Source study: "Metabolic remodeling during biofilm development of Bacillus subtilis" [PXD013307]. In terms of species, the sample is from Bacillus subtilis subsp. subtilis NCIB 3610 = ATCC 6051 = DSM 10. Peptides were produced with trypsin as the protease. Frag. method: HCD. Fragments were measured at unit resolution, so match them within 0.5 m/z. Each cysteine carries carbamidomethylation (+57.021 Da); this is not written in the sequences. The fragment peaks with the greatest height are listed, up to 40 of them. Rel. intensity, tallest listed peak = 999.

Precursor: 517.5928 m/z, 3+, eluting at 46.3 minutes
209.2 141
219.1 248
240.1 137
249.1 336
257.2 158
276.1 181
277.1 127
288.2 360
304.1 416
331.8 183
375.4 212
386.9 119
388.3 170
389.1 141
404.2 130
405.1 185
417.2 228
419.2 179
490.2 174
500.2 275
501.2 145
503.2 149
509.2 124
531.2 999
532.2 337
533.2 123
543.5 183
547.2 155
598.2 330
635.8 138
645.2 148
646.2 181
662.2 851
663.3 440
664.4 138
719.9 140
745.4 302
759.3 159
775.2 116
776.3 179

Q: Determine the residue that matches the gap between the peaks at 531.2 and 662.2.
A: The step is 131.0; methionine (M) has residue mass 131.0 and matches it.

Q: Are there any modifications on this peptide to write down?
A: The answer is no.

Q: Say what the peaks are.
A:
| m/z | ion |
|---|---|
| 288.2 | y2 |
| 417.2 | y3 |
| 209.2 | y3^2+ |
| 531.2 | y4 |
| 662.2 | y5 |
| 331.8 | y5^2+ |
| 388.3 | y6^2+ |
| 503.2 | b4 |
| 776.3 | b7 |
| 219.1 | a2 |
| 532.2 | y4 M+1 |
| 663.3 | y5 M+1 |

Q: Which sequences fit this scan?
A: VFQQADSLMNELR (99%)

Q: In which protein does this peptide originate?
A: Amicoumacin kinase (amiN, O34640), residues 178 to 190.